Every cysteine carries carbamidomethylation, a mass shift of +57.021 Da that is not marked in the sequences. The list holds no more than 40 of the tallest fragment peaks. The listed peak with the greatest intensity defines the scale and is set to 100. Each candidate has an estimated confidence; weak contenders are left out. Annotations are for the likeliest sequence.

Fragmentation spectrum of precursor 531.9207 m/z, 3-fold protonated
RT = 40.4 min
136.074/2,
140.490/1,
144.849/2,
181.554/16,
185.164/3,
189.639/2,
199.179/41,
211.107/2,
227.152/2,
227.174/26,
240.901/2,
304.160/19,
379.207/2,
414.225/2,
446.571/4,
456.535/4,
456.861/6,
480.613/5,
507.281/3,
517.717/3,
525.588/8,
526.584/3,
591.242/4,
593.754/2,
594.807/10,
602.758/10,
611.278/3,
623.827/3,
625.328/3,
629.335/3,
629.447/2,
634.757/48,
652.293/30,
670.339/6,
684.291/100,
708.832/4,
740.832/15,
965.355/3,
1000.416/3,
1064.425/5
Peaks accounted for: 199.179 -> a2 | 227.174 -> b2 | 304.160 -> y2 | 591.242 -> y9++ | 602.758 -> y10-CH4SO++ | 634.757 -> y10++ | 652.293 -> y11-CH4SO++ | 684.291 -> y11++ | 708.832 -> y12-CH4SO++ | 740.832 -> y12++
Hits:
1. LLVSM(+15.99)CQGNRDER (confidence 99%)
Calculated monoisotopic mass: 1592.7399 Da; Explained intensity: 72%; Backbone bonds with an ion: 5 of 12; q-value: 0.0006; Taxon: Mus musculus; Order not fixed by the main ion series: M5-D11, E12-R13

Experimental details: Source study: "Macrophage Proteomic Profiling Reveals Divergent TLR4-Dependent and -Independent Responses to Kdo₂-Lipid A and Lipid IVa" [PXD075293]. Material from Mus musculus was analysed. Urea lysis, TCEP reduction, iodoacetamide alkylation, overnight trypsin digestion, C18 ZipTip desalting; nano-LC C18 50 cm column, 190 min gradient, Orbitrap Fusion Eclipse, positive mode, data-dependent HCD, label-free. Sample conditions: strain: immortalized bone-marrow-derived macrophages (iBMDM); material: cells; genotype: AOAH knockout; treatment: Pam3CSK4 priming then transfected Kdo2-lipid A (double stimulation); time: 6 h priming then 24 h transfection. Digest: trypsin. Fragmentation method: HCD.